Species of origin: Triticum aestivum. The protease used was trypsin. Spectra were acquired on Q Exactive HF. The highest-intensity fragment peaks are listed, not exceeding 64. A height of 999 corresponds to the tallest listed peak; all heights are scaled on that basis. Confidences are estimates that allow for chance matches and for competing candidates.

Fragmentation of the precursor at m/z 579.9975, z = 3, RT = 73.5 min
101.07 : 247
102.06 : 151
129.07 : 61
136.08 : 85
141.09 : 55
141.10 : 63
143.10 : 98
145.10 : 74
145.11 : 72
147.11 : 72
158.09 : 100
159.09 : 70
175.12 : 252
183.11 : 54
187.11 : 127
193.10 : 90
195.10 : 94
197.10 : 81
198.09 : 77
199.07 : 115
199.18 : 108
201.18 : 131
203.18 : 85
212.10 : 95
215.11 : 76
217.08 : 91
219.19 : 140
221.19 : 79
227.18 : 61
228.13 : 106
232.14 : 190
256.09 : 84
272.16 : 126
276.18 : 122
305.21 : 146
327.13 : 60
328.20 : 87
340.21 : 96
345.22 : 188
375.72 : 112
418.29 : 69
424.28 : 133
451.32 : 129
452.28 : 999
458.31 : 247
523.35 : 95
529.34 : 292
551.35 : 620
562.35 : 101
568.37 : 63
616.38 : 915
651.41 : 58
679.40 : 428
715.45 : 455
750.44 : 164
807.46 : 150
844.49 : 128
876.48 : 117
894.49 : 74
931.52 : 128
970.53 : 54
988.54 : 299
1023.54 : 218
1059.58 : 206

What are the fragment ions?
b1 (452.28) | y6 (616.38) | b2 (551.35) | y7 (715.45) | b3 (679.40) | y10 (988.54) | y5 (529.34) | y1 (175.12) | y4 (458.31) | imm. Q (101.07) | b7 (1023.54) | y11 (1059.58) | y2 (232.14) | y3 (345.22) | b4 (750.44) | imm. E (102.06) | b5 (807.46) | a1 (424.28) | y8 (844.49) | y9 (931.52) | int. VS (187.11) | int. SAL (272.16) | b6-H2O (876.48) | int. SE-H2O (199.07) | int. LL-CO (199.18) | int. VQ (228.13) | y1-NH3 (158.09) | a2 (523.35) | int. SE (217.08) | y3-NH3 (328.20) | y2-NH3 (215.11) | b6 (894.49) | int. AG (129.07) | int. LL (227.18) | a3 (651.41) | y10-H2O (970.53)

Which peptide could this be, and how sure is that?
[iTRAQ8plex]-FVQAGSEVSALLGR
Confidence: confident, 99%